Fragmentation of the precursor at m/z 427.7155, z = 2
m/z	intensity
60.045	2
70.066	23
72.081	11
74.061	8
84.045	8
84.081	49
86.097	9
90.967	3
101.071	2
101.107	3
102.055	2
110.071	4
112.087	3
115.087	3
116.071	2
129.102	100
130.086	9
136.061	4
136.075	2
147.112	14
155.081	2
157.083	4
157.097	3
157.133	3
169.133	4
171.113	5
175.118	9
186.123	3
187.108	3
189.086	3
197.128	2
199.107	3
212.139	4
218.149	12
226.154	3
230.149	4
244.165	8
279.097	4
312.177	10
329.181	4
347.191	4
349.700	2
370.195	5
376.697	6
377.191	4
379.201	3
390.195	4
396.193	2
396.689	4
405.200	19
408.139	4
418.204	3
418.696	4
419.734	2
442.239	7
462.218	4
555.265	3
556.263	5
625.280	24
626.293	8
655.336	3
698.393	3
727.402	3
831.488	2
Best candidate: TKYN(+0.98)EAK, 0.99
Precursor mass error: -2.0 ppm
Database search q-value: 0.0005
Residues whose order the peaks leave open: none
Annotation:
  74.061 a1+
  84.045 immonium E-H2O
  84.081 immonium K-NH3
  101.107 immonium K
  102.055 immonium E
  129.102 y1-H2O+
  130.086 y1-NH3+
  136.075 immonium Y
  147.112 y1+
  212.139 b2-H2O+
  218.149 y2+
  230.149 b2+
  329.181 y3-H2O+
  347.191 y3+
  377.191 y6++
  462.218 y4+
  625.280 y5+

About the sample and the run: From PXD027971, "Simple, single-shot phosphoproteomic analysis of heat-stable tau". The study's record names Macaca mulatta and Rattus norvegicus. The sample: material: dorsolateral prefrontal cortex; time: 25.3 years of age; age group: aged; extract: heat-stable fraction, total lysate (unenriched). Proteins were proteolysed with trypsin. The experiment used Q Exactive as its mass spectrometer.